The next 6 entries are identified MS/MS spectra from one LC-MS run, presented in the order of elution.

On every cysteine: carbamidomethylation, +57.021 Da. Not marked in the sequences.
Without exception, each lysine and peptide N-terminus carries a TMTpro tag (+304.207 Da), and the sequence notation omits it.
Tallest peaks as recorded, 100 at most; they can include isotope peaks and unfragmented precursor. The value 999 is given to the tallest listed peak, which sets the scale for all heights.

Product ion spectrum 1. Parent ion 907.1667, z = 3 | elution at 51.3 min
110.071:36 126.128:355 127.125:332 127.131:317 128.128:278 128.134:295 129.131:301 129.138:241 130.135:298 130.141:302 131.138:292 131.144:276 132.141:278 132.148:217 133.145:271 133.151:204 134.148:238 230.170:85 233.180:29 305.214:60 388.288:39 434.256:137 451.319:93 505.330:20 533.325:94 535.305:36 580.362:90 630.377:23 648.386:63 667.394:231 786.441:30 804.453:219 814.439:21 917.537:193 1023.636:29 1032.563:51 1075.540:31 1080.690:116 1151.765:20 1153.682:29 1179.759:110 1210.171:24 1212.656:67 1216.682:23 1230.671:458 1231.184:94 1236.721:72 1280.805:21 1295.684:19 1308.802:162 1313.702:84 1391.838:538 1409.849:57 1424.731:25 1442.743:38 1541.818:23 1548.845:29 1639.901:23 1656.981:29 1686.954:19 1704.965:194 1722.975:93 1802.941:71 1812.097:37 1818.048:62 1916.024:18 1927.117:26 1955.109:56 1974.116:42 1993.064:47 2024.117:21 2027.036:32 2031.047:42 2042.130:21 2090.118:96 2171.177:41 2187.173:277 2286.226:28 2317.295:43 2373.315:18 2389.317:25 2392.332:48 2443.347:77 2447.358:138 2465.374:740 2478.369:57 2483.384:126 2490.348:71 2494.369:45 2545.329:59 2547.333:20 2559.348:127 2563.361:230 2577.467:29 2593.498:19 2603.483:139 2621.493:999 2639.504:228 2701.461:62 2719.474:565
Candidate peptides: {"EVPPPQQPLRPPSPAEDEK": 0.90}
Calculated monoisotopic mass: 2718.4838 Da | Backbone bonds with an ion: 7 of 18 | Organism: Rattus norvegicus | Neutral mass: 2718.478 Da
Marked peaks: 2719.474 p; 126.128 reporter ion; 127.125 reporter ion; 127.131 reporter ion; 130.141 reporter ion; 129.131 reporter ion; 130.135 reporter ion; 128.134 reporter ion; 131.138 reporter ion; 128.128 reporter ion; 132.141 reporter ion; 2187.173 y17; 131.144 reporter ion; 133.145 reporter ion; 129.138 reporter ion; 134.148 reporter ion; 132.148 reporter ion; 133.151 reporter ion; 434.256 b1; 2090.118 y16; 533.325 b2; 451.319 y1; 580.362 y2; 305.214 cleaved tag; 1993.064 y15; 2286.226 y18; 630.377 b3; 1639.901 y12; 505.330 a2

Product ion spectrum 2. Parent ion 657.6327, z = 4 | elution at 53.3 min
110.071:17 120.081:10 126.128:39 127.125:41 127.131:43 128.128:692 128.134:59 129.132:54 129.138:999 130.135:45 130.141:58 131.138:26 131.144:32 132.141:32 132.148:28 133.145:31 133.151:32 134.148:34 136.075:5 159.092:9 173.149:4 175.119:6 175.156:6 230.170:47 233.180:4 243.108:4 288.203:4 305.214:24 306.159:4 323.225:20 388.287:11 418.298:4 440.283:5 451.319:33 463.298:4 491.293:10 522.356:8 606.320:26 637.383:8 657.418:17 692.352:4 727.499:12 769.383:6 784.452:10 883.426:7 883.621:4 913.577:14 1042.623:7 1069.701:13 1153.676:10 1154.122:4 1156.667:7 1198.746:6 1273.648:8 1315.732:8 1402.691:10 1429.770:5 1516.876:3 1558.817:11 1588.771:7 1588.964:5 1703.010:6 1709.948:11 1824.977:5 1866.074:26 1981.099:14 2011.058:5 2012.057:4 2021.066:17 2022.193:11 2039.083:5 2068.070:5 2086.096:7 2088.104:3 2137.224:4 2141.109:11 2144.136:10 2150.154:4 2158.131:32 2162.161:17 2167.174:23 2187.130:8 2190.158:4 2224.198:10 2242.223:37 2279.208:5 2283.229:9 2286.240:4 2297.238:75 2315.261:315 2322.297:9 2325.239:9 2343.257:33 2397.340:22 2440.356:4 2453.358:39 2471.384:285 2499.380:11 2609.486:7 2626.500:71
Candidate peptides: {"WDYNKNEWKK": 0.90}
Calculated monoisotopic mass: 2626.5014 Da | Backbone bonds with an ion: 9 of 9 | Neutral mass: 2626.502 Da
Marked peaks: 129.138 reporter ion; 128.128 reporter ion; 128.134 reporter ion; 130.141 reporter ion; 129.132 reporter ion; 130.135 reporter ion; 127.131 reporter ion; 127.125 reporter ion; 126.128 reporter ion; 134.148 reporter ion; 451.319 y1; 133.151 reporter ion; 132.141 reporter ion; 131.144 reporter ion; 133.145 reporter ion; 132.148 reporter ion; 131.138 reporter ion; 606.320 b2; 305.214 cleaved tag; 1069.701 y3; 2022.193 y8; 1558.817 b7; 491.293 b1; 159.092 imm(W); 1315.732 b5; 883.426 b4; 769.383 b3; 1198.746 y4; 136.075 imm(Y); 1429.770 b6; 883.621 y2; 2137.224 y9; 463.298 a1

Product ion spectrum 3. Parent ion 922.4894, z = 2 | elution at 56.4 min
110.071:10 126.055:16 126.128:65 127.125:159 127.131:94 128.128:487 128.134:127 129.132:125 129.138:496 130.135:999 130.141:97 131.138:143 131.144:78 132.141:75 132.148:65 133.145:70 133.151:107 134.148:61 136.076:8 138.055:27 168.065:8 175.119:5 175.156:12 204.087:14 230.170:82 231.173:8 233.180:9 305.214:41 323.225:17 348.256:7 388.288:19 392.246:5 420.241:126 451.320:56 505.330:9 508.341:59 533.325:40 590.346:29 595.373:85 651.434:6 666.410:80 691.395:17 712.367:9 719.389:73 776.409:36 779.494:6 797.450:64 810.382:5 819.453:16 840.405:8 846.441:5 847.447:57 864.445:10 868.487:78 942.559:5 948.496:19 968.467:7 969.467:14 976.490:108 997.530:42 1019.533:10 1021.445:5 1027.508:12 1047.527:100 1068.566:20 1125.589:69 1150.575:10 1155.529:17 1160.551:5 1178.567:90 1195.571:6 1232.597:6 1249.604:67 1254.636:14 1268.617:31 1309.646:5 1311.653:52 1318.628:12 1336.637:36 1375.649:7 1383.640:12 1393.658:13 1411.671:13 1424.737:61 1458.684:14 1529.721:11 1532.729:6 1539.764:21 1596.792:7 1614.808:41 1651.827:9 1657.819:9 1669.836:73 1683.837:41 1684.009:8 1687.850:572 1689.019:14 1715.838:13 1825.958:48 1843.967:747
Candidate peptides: {"DLGEGAEAMASGK": 0.99}
Calculated monoisotopic mass: 1842.9643 Da | Backbone bonds with an ion: 12 of 12 | Organism: Rattus norvegicus | Neutral mass: 1842.964 Da
Marked peaks: 130.135 reporter ion; 1843.967 p; 129.138 reporter ion; 128.128 reporter ion; 127.125 reporter ion; 131.138 reporter ion; 128.134 reporter ion; 420.241 b1; 129.132 reporter ion; 976.490 b7; 133.151 reporter ion; 1047.527 b8; 130.141 reporter ion; 127.131 reporter ion; 1178.567 b9; 595.373 y3; 666.410 y4; 131.144 reporter ion; 868.487 y6; 132.141 reporter ion; 719.389 b4; 133.145 reporter ion; 1125.589 y9; 1249.604 b10; 126.128 reporter ion; 132.148 reporter ion; 797.450 y5; 134.148 reporter ion; 1424.737 y12; 508.341 y2; 847.447 b6; 451.320 y1; 1311.653 y11; 997.530 y7; 305.214 cleaved tag; 533.325 b2; 1336.637 b11; 776.409 b5; 590.346 b3; 1068.566 y8; 948.496 a7; 691.395 a4; 819.453 a6; 1254.636 y10; 1393.658 b12; 1318.628 b11-H2O; 1150.575 a9; 1019.533 a8; 505.330 a2; 1375.649 b12-H2O; 1160.551 b9-H2O; 392.246 a1

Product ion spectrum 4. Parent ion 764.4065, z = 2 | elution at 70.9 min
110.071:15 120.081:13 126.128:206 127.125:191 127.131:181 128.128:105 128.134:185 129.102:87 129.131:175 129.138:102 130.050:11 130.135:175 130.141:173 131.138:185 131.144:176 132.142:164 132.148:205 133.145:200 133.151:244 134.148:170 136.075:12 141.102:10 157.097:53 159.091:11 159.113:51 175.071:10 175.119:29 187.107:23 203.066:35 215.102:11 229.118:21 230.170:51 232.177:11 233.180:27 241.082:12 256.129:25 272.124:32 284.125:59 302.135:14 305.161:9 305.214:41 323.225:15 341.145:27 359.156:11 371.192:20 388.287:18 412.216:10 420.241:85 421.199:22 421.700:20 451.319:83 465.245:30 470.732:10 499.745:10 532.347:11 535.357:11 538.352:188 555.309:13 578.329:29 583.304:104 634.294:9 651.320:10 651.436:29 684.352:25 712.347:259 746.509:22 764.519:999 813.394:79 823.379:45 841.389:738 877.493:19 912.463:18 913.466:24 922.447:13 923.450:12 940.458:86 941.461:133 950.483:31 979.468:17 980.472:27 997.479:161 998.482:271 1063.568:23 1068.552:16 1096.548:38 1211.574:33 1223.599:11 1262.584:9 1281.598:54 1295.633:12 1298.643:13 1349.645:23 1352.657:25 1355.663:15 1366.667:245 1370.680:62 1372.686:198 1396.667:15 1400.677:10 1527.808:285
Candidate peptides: {"CIWLNSQFR": 0.90}
Calculated monoisotopic mass: 1526.7989 Da | Backbone bonds with an ion: 4 of 8 | Organism: Rattus norvegicus | Neutral mass: 1526.798 Da
Marked peaks: 1527.808 p; 133.151 reporter ion; 126.128 reporter ion; 132.148 reporter ion; 133.145 reporter ion; 127.125 reporter ion; 128.134 reporter ion; 131.138 reporter ion; 127.131 reporter ion; 131.144 reporter ion; 129.131 reporter ion; 130.135 reporter ion; 130.141 reporter ion; 134.148 reporter ion; 132.142 reporter ion; 128.128 reporter ion; 129.138 reporter ion; 305.214 cleaved tag; 950.483 y7; 465.245 b1; 175.119 y1; 578.329 b2; 1063.568 y8; 877.493 b4; 120.081 imm(F); 159.091 imm(W); 651.320 y5; 634.294 y5-NH3; 305.161 y2-NH3

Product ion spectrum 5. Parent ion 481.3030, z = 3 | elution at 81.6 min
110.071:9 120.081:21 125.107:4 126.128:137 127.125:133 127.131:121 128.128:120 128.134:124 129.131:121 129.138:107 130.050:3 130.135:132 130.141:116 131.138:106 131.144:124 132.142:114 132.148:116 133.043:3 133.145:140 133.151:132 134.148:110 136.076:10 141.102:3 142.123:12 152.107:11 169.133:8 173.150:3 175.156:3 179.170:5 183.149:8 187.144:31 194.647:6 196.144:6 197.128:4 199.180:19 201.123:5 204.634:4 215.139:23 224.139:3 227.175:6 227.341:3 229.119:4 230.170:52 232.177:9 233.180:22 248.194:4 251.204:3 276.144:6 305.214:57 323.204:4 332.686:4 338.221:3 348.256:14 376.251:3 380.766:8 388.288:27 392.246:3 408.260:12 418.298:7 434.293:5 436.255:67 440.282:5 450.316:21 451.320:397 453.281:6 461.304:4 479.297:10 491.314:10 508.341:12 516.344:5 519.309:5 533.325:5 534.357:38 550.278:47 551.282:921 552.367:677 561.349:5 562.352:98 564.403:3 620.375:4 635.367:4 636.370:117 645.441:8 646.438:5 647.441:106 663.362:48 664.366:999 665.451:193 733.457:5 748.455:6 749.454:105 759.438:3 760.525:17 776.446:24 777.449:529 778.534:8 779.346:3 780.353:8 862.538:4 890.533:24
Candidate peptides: {"MDLLLTK": 0.99}
Calculated monoisotopic mass: 1440.8871 Da | Backbone bonds with an ion: 6 of 6 | Neutral mass: 1440.887 Da
Marked peaks: 664.366 b3; 551.282 b2; 552.367 y2; 777.449 b4; 451.320 y1; 665.451 y3; 133.145 reporter ion; 126.128 reporter ion; 127.125 reporter ion; 130.135 reporter ion; 133.151 reporter ion; 131.144 reporter ion; 128.134 reporter ion; 127.131 reporter ion; 129.131 reporter ion; 128.128 reporter ion; 636.370 a3; 132.148 reporter ion; 130.141 reporter ion; 132.142 reporter ion; 134.148 reporter ion; 129.138 reporter ion; 131.138 reporter ion; 647.441 y3-H2O; 749.454 a4; 436.255 b1; 305.214 cleaved tag; 534.357 y2-H2O; 187.144 int LT-CO; 890.533 b5; 215.139 int LT; 199.180 int LL-CO; 760.525 y4-H2O; 408.260 a1; 380.766 y4-H2O++; 778.534 y4; 227.175 int LL; 201.123 int DL-CO; 434.293 y1-NH3; 197.128 int LT-H2O; 229.119 int DL; 862.538 a5; 759.438 b4-H2O

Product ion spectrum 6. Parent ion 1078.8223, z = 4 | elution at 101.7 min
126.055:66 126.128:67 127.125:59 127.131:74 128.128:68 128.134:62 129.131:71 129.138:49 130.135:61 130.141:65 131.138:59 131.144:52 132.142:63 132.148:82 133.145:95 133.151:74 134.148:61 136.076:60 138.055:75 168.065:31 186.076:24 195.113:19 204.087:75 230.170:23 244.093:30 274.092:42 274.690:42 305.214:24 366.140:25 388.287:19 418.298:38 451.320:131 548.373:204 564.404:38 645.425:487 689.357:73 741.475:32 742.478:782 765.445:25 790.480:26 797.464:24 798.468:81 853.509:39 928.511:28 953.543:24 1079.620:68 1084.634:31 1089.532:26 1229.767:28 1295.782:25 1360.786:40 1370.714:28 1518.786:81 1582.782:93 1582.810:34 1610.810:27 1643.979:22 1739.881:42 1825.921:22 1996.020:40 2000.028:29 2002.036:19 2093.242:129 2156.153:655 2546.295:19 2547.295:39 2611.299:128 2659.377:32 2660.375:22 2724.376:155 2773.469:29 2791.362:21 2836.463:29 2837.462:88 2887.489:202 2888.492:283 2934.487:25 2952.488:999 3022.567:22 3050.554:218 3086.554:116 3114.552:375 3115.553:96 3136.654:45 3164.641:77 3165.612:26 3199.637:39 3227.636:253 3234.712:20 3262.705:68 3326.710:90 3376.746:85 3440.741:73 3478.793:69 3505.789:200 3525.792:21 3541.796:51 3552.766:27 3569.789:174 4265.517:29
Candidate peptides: {"TPGRPLSSYGM(ox)DSRPPMAIFELLDYIVNEPPPK": 0.90}
Calculated monoisotopic mass: 4311.2569 Da | Backbone bonds with an ion: 11 of 32 | Organism: Rattus norvegicus | Neutral mass: 4311.260 Da
Marked peaks: 2952.488 b24; 742.478 y4; 645.425 y3; 2888.492 b24-CH4SO; 548.373 y2; 2724.376 b22; 451.320 y1; 2611.299 b21; 133.145 reporter ion; 1582.782 b12; 2837.462 b23; 132.148 reporter ion; 1518.786 b12-CH4SO; 3164.641 b26-CH4SO; 127.131 reporter ion; 133.151 reporter ion; 129.131 reporter ion; 128.128 reporter ion; 126.128 reporter ion; 130.141 reporter ion; 132.142 reporter ion; 128.134 reporter ion; 134.148 reporter ion; 130.135 reporter ion; 136.076 imm(Y); 131.138 reporter ion; 127.125 reporter ion; 131.144 reporter ion; 129.138 reporter ion; 274.690 y2++; 1360.786 y9; 2547.295 b21-CH4SO; 853.509 y5-H2O; 1084.634 y7; 244.093 int NE; 2773.469 b23-CH4SO; 3552.766 b29-H2O; 2934.487 b24-H2O; 305.214 cleaved tag; 2660.375 b22-CH4SO; 1825.921 b14; 195.113 int PP

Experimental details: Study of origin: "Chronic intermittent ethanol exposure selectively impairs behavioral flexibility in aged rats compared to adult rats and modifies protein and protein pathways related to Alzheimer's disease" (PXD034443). Taxonomy: Rattus norvegicus. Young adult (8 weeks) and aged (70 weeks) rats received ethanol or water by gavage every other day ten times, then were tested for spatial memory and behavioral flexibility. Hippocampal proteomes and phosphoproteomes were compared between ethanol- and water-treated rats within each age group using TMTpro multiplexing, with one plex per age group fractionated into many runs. The sample: material: hippocampus; time: young adult (8 weeks old at start); tmt mix: ethanol gavage and water gavage rats; fraction: 17. Enzyme: trypsin. The instrument used was Q Exactive HF.